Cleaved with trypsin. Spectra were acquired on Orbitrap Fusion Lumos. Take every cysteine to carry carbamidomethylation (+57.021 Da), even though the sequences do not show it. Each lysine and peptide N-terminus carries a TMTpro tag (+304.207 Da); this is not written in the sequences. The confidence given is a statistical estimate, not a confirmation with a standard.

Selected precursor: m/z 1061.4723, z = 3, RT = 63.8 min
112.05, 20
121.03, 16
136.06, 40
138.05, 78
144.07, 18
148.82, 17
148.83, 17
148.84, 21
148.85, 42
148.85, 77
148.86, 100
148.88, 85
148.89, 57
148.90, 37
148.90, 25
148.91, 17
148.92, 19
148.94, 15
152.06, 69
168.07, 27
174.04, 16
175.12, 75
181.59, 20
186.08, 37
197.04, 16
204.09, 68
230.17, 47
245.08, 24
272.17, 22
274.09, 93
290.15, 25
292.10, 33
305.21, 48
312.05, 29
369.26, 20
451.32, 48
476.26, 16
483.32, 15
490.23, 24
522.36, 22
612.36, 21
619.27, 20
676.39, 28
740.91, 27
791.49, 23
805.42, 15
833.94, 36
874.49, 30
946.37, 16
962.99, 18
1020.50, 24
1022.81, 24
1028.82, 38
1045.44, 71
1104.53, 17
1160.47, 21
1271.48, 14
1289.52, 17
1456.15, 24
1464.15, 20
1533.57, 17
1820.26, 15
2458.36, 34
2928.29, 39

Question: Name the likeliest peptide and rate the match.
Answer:
  KVEEEQEADEEDVS(ph)EEEAEDR | 0.99

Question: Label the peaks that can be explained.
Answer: 175.12 y1, 290.15 y2, 490.23 y4, 619.27 y5, 369.26 b1^2, 483.32 b3^2, 612.36 b5^2, 676.39 b6^2, 740.91 b7^2, 833.94 b9^2, 962.99 b11^2, 1020.50 b12^2, 946.37 y8-98, 1045.44 y9-98, 1160.47 y10-98, 1289.52 y11-98, 1533.57 y13-98, 1104.53 b14-98^2, 1028.82 prec-98^3, 305.21 cleaved tag

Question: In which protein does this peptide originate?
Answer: Thioredoxin-related transmembrane protein 1 (Tmx1, Q8VBT0), residues 232 to 252.

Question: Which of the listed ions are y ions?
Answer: y1, y2, y4 and y5.

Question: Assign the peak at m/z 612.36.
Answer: The peak at m/z 612.36 belongs to b5^2, i.e. the first 5 residues (KVEEE), charge 2+.